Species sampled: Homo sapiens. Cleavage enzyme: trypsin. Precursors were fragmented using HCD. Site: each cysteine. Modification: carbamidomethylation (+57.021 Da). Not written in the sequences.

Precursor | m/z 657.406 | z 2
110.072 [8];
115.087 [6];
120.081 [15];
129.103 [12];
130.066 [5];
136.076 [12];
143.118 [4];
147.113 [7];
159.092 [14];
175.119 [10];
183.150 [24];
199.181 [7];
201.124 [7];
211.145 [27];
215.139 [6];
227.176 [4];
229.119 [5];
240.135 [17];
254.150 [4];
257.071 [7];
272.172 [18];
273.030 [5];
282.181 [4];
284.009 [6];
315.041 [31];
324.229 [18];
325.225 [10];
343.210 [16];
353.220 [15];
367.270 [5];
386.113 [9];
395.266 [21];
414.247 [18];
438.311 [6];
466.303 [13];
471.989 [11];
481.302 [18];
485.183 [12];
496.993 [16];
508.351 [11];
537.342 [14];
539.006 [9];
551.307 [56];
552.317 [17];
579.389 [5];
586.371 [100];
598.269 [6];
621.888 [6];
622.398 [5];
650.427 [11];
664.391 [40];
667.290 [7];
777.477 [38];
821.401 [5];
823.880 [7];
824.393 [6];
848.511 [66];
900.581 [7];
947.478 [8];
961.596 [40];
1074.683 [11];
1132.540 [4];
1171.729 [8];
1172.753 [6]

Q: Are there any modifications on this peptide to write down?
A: None.

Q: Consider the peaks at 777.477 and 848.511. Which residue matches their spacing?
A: A gap of 71.034 fits alanine (A), residue mass 71.037.

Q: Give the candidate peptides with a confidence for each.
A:
* AAPLLALLHAAPR [0.99]

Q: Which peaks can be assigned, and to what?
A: y1 = 175.119 | y2 = 272.172 | y3 = 343.210 | y4 = 414.247 | y5 = 551.307 | y6 = 664.391 | y7 = 777.477 | y8 = 848.511 | y9 = 961.596 | y9(2+) = 481.302 | y10 = 1074.683 | y11 = 1171.729 | y11(2+) = 586.371 | y12(2+) = 621.888 | b3 = 240.135 | b4 = 353.220 | b5 = 466.303 | b6 = 537.342 | b7 = 650.427 | a2 = 115.087 | a4 = 325.225 | a5 = 438.311 | int. PL-CO = 183.150 | int. LL-CO = 199.181 | int. PL = 211.145 | int. LL = 227.176 | int. APL = 282.181 | int. PLL = 324.229 | int. APLL = 395.266 | int. PLLAL = 508.351 | imm. H = 110.072

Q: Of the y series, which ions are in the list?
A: y1, y2, y3, y4, y5, y6, y7, y8, y9, y10, y11 and y12.

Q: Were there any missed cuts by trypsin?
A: There are none.

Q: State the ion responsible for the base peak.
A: m/z 586.371 is labelled y11(2+), which refers to the last 11 residues (PLLALLHAAPR), charge 2+.